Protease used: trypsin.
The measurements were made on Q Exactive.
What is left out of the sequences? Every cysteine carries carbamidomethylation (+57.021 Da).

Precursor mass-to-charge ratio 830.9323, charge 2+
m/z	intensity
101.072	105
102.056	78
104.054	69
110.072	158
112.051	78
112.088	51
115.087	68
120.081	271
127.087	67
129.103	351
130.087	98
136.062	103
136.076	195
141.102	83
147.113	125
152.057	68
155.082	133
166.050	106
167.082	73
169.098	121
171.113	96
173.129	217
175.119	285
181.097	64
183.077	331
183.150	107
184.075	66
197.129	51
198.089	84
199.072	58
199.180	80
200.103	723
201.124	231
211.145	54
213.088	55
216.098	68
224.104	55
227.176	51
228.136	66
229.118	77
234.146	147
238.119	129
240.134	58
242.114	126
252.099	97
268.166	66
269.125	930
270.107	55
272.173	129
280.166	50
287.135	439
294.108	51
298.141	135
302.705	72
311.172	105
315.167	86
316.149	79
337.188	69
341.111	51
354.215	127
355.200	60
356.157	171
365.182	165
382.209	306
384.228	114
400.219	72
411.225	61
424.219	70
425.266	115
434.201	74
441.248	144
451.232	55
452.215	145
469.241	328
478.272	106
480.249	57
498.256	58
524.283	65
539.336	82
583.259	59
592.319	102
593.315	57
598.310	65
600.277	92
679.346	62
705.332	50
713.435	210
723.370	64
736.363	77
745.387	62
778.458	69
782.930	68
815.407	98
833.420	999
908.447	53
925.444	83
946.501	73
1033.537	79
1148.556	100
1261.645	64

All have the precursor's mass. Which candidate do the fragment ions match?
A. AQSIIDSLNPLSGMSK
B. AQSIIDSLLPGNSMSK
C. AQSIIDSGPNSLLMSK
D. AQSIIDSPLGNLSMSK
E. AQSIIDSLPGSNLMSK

AQSIIDSLPGSNLMSK (E).

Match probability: 99%
Matched peaks: 833.42 = y8; 269.13 = b3-H2O; 200.10 = b2; 287.14 = b3; 129.10 = y1-H2O; 183.08 = b2-NH3; 469.24 = int PGSNL; 382.21 = b4-H2O; 356.16 = int PGSN; 365.18 = y3; 234.15 = y2; 298.14 = int IDS-H2O; 242.11 = int PGS; 147.11 = y1; 478.27 = y4; 101.07 = immonium Q; 592.32 = y5; 1148.56 = y11; 815.41 = y8-H2O; 130.09 = y1-NH3; 600.28 = int PGSNLM; 315.17 = int SNL; 316.15 = int IDS; 1033.54 = y10; 736.36 = y7; 946.50 = y9; 400.22 = b4; 104.05 = immonium M; 268.17 = int LPG; 1261.65 = y12; 679.35 = y6; 355.20 = int SLPG; 224.10 = int PGS-H2O; 270.11 = b3-NH3